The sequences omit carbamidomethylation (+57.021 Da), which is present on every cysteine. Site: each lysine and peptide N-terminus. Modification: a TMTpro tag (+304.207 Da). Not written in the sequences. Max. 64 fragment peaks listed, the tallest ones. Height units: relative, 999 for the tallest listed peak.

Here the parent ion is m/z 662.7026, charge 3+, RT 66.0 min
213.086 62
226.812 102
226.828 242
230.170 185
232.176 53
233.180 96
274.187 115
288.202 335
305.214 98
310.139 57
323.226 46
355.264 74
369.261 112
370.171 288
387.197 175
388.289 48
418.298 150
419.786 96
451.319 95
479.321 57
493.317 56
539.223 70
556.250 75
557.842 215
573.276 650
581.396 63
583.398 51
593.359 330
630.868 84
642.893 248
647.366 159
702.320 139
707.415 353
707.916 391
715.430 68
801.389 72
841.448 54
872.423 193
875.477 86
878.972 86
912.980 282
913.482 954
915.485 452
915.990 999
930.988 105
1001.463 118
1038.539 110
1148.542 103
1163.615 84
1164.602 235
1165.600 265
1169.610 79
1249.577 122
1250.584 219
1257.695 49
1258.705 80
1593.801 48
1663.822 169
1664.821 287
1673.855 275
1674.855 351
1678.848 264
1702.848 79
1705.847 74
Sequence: KTFEAVEWPDR, 99%
Mods: only the fixed ones
Monoisotopic mass: 1985.0868 Da
Error: -0.4 ppm
Explained intensity: 33%
Cleavages seen: 8 of 10
Species: Bdellovibrio bacteriovorus
Ions assigned: 573.276 y4 | 707.916 b7(2+) M+1 | 707.415 b7(2+) | 593.359 b5(2+) | 370.171 y3-NH3 | 642.893 b6(2+) | 557.842 b4(2+) | 872.423 y7 | 387.197 y3 | 702.320 y5 | 1249.577 y10 | 1001.463 y8 | 369.261 b1(2+) | 1148.542 y9 | 305.214 tag ion | 419.786 b2(2+) | 556.250 y4-NH3 | 801.389 y6 | 493.317 b3(2+)

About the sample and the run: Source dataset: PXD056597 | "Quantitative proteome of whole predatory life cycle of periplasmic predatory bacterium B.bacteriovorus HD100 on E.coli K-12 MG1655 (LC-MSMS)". The sample was obtained from Bdellovibrio bacteriovorus HD100. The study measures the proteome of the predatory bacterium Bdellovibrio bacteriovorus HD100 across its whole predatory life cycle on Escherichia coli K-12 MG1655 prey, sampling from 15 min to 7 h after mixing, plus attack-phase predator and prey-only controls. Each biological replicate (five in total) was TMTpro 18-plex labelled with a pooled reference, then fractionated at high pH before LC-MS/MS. Sample details: strain: HD100 and K-12 MG1655; material: cell pellet; genotype: wild type; medium: Ca/HEPES buffer. enzyme=trypsin. Recorded on Orbitrap Fusion Lumos.